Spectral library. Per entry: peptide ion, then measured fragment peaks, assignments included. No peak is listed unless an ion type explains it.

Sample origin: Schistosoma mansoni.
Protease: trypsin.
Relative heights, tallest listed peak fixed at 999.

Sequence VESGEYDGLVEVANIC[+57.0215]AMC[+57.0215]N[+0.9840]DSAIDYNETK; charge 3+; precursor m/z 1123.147
[248.160, 207] "y2";
[274.103, 102] "int(ESG)";
[278.112, 42] "int(YN)";
[285.156, 75] "int(VAN)";
[286.140, 73] "int(DGL)";
[299.172, 45] "int(ANI)";
[359.192, 51] "y3-H2O";
[363.116, 113] "int(C[+57.0215]AM)";
[377.204, 58] "y3";
[391.092, 54] "int(C[+57.0215]N[+0.9840]D)";
[474.224, 55] "y4-NH3";
[491.247, 249] "y4";
[502.210, 73] "b5";
[654.308, 509] "y5";
[665.277, 52] "b6";
[769.334, 999] "y6";
[882.418, 420] "y7";
[932.405, 63] "b9-H2O";
[950.407, 258] "b9";
[953.451, 266] "y8";
[1031.468, 98] "b10-H2O";
[1040.487, 438] "y9";
[1049.480, 247] "b10";
[1155.512, 233] "y10";
[1178.518, 268] "b11";
[1270.547, 667] "y11";
[1413.531, 83] "y12-NH3";
[1430.580, 404] "y12";
[1544.608, 73] "y13-NH3";
[1561.601, 138] "y13";
[1792.660, 112] "y15"
Chance of being right: 99%